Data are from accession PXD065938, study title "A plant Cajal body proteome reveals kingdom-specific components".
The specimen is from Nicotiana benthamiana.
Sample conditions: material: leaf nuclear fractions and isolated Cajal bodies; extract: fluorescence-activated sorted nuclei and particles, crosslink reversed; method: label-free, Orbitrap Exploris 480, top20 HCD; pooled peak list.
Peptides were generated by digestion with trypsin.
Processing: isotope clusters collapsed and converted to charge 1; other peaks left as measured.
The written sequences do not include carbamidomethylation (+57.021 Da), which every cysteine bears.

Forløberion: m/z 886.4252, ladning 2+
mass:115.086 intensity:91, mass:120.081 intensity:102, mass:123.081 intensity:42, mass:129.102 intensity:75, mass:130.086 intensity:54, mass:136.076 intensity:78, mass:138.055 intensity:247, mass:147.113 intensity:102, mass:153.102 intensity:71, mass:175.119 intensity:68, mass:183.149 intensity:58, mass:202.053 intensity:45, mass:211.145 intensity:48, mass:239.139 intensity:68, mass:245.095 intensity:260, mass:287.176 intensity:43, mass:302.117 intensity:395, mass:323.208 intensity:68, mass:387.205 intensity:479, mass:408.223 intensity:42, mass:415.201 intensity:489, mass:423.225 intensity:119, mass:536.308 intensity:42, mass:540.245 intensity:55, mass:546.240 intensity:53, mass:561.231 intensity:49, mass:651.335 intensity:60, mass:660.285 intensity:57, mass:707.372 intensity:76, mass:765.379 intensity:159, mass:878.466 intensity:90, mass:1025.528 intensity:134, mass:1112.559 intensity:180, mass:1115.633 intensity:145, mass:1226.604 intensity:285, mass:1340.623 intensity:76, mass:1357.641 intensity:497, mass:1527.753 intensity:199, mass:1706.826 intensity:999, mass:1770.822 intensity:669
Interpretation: (+26.02)-AM(+15.99)GIMNSFINDIFEK 90%
Theoretical neutral mass: 1770.8321 Da
Share of listed intensity explained: 57%
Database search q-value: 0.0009
Precursor neutral mass: 1770.836 Da
Order not fixed by the main ion series: A1-M2, F13-E14
Labelled peaks: 147.11 (y1), 423.23 (y3), 536.31 (y4), 651.34 (y5), 765.38 (y6), 878.47 (y7), 1025.53 (y8), 1112.56 (y9), 1226.60 (y10), 1357.64 (y11), 1527.75 (y13), 245.10 (b2), 302.12 (b3), 415.20 (b4), 546.24 (b5), 660.29 (b6), 129.10 (y1-H2O), 130.09 (y1-NH3), 1340.62 (y11-NH3), 387.21 (a4), 120.08 (immonium F)